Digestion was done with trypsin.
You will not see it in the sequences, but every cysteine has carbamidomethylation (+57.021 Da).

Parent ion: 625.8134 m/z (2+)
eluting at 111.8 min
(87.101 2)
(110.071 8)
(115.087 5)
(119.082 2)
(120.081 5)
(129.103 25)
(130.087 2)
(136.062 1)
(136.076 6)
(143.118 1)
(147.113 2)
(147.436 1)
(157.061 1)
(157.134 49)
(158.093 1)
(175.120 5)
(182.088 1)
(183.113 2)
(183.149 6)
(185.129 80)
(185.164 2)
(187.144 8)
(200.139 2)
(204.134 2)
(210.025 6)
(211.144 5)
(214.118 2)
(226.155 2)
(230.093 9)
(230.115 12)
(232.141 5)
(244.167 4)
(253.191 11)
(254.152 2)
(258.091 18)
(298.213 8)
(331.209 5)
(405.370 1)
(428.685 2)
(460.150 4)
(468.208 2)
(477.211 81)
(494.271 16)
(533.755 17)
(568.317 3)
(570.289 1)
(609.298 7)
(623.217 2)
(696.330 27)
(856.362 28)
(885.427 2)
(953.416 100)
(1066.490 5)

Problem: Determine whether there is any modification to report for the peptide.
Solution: No, there is none to report.

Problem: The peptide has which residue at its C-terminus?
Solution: Arginine (R).

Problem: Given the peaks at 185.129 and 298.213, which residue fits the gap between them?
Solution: A gap of 113.084 fits leucine or isoleucine (L/I), residue mass 113.084.

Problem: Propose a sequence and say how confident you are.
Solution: IALPCSDYVGR
Estimated probability: 99%
Lower-ranked matches: none in contention

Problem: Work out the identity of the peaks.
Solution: 175.120 -> y1 +R | 232.141 -> y2 +G | 331.209 -> y3 +V | 494.271 -> y4 +Y | 609.298 -> y5 +D | 696.330 -> y6 +S | 856.362 -> y7 +C | 428.685 -> y7^2+ | 953.416 -> y8 +P | 477.211 -> y8^2+ | 1066.490 -> y9 +L | 533.755 -> y9^2+ | 185.129 -> b2 +IA | 298.213 -> b3 +L | 158.093 -> y1-NH3 | 468.208 -> y8-H2O^2+ | 157.134 -> a2 | 183.149 -> internal LP-CO | 211.144 -> internal LP | 258.091 -> internal PC | 460.150 -> internal PCSD | 623.217 -> internal PCSDY | 136.076 -> Y immonium

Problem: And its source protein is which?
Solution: Ribonuclease Y (rny, Q9ZL83, Helicobacter pylori), residues 220 to 230.

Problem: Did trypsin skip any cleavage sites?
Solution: No, none.

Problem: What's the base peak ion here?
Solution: Peak at m/z 953.416, assigned y8: the last 8 residues (PCSDYVGR), charge 1+.

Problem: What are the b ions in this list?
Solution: b2 and b3.